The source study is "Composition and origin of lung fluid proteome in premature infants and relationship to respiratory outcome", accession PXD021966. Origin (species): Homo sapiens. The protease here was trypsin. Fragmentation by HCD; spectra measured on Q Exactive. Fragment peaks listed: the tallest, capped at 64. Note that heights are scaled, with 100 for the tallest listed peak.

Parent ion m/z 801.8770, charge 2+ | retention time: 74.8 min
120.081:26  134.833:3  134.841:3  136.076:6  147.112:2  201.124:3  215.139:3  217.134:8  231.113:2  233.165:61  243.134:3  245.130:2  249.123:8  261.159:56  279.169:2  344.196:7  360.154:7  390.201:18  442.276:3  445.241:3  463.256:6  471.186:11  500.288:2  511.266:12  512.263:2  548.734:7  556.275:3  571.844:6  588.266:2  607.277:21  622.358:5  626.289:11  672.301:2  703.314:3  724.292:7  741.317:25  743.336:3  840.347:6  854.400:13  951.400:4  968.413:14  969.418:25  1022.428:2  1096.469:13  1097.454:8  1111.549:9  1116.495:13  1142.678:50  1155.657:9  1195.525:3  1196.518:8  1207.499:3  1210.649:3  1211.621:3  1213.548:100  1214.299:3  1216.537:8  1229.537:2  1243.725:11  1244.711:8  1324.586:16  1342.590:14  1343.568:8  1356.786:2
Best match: FLEPFDIDDHQQV (prob. 99%)
Formula: C73H103N17O24 | Theoretical neutral mass: 1601.7362 Da | Precursor error: +2.0 ppm | Explained intensity: 64% | Bond coverage: 10 of 12 | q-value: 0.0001 | Protein: Complement C1r subcomponent (C1R, P00736) | Organism: Homo sapiens | Cleavage: one end was not made by the enzyme
Fragment assignments:
511.266	y4
626.289	y5 +D
741.317	y6 +D
854.400	y7 +I
969.418	y8 +D
1116.495	y9 +F
1213.548	y10 +P
607.277	y10²⁺
1342.590	y11 +E
261.159	b2 +FL
390.201	b3 +E
1229.537	b10
743.336	b12²⁺ +QQ
724.292	y6-NH3
1196.518	y10-NH3
1324.586	y11-H2O
233.165	a2
215.139	internal LE-CO
217.134	internal PF-CO
243.134	internal LE
245.130	internal PF
360.154	internal PFD
588.266	internal PFDID
120.081	immonium F